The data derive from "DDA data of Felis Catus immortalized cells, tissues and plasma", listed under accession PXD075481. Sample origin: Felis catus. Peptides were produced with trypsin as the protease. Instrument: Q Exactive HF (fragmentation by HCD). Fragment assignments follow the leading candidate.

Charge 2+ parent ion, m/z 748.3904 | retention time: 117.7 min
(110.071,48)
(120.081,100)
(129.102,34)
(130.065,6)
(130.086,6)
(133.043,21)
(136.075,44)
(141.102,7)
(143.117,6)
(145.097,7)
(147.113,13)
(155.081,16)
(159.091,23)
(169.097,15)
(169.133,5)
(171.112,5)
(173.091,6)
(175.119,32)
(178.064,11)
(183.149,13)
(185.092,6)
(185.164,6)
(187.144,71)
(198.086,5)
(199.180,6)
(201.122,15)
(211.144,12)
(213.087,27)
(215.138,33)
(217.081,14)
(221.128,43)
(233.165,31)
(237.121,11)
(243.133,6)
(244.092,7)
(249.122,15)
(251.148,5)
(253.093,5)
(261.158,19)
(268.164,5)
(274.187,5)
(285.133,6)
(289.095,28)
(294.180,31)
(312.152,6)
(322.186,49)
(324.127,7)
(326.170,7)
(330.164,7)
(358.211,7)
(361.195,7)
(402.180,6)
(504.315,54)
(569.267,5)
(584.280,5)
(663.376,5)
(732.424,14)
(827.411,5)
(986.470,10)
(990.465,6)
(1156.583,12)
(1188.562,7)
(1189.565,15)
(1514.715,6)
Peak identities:
120.081  immonium F
133.043  immonium C(cam)
136.075  immonium Y
175.119  y1
215.138  a2
243.133  b2
268.164  int(IPG)
274.187  y2
663.376  y5
986.470  y7
1156.583  y9
Hits:
1. EIPGIC[Carbamidomethyl]YFLEVR (prob. 99%)
Modifications: carbamidomethylation on C6
Molecular formula: C69H106N16O19S
Matched intensity: 26%
Backbone bonds with an ion: 6 of 11
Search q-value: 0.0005
Organism: Felis catus